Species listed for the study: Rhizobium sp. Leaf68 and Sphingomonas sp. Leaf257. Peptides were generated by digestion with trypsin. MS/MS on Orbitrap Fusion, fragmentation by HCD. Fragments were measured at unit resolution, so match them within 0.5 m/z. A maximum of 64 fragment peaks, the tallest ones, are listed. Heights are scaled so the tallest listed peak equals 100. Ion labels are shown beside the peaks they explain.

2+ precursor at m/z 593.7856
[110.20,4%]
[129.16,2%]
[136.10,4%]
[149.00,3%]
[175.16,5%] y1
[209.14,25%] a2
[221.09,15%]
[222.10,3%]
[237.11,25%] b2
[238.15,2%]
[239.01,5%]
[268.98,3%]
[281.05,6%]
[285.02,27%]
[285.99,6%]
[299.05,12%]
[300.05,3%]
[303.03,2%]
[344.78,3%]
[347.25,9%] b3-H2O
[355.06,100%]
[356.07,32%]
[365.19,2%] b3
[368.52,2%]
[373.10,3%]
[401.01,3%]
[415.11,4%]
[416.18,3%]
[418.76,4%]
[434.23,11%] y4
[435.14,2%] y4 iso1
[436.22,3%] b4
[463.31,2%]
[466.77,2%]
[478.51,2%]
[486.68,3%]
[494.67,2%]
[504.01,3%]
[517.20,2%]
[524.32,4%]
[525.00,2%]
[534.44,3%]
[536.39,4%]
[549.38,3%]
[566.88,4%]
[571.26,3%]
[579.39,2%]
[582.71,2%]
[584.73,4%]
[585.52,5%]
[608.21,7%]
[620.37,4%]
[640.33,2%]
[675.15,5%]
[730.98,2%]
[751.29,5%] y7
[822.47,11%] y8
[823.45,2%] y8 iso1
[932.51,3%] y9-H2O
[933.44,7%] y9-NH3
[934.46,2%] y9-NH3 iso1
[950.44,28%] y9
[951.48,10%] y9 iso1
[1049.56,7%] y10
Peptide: HVQAMADATSR, probability 99%
Elemental formula: C47H79N17O17S | Monoisotopic mass: 1185.5561 Da | Precursor mass error: +0.5 ppm | Explained intensity: 33% | Cleavages seen: 6 of 10 | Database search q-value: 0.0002 | Measured neutral mass: 1185.557 Da